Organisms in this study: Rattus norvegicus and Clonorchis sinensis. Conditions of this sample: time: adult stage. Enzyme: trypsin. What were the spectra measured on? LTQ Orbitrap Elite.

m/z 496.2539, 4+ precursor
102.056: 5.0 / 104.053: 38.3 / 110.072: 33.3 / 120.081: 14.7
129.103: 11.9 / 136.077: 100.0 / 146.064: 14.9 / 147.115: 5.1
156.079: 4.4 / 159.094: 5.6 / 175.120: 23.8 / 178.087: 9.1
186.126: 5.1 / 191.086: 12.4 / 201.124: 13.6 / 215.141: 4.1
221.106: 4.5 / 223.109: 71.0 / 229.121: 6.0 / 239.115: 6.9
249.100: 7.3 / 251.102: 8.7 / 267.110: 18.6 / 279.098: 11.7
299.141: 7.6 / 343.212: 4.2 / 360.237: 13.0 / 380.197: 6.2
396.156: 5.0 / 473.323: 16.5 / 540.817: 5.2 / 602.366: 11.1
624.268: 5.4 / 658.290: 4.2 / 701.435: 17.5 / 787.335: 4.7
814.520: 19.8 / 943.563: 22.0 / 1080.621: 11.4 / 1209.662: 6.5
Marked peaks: 136.077 (immonium Y), 223.109 (internal SY-CO), 104.053 (immonium M), 110.072 (immonium H), 175.120 (y1), 943.563 (y8), 814.520 (y7), 267.110 (internal EH), 701.435 (y6), 473.323 (y4), 201.124 (internal DI-CO), 360.237 (y3), 191.086 (a2), 279.098 (internal YD), 1080.621 (y9), 602.366 (y5), 251.102 (internal SY), 249.100 (internal EH-H2O), 239.115 (internal EH-CO), 1209.662 (y10), 380.197 (internal IEH), 229.121 (internal DI), 540.817 (y9++), 186.126 (internal GK), 102.056 (immonium E), 396.156 (internal EHE), 343.212 (y3-NH3)
First choice: MSYYDIEHEIVELGKR (prob. 99%)
Mods: none; Formula: C88H136N22O28S; Calculated mass: 1980.9615 Da; Error: +12.6 ppm; Explained intensity: 84%